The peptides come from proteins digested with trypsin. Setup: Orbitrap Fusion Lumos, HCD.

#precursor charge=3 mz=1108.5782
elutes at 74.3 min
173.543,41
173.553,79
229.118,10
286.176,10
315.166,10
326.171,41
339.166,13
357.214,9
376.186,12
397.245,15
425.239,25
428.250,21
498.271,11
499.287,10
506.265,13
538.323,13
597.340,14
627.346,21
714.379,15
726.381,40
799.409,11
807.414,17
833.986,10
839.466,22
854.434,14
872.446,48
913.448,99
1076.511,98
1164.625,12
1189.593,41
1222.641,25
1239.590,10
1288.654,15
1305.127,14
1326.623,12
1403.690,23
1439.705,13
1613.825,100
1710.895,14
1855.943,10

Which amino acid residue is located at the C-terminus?
Lysine [K].

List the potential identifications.
  TAIAAAQSGTPGPVFVELPLDVLYPYFMVEK, probability 99%

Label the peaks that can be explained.
y4 at 506.27; y7 at 913.45; y8 at 1076.51; y9 at 1189.59; y10 at 1288.65; y11 at 1403.69; y13 at 1613.83; y13²⁺ at 807.41; y15 at 1855.94; b3 at 286.18; b4 at 357.21; b5 at 428.25; b6 at 499.29; b7 at 627.35; b8 at 714.38; b10 at 872.45; b14 at 1222.64; b18 at 1710.90; b10-H2O at 854.43; VE internal at 229.12; PLD internal at 326.17; FVE internal at 376.19; PLDV internal at 425.24; PGPVF internal at 498.27; PLDVL internal at 538.32; PGPVFV internal at 597.34

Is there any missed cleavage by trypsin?
Count: 0.

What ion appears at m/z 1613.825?
The peak at m/z 1613.825 comes from y13, that is, the last 13 residues (PLDVLYPYFMVEK), charge 1+.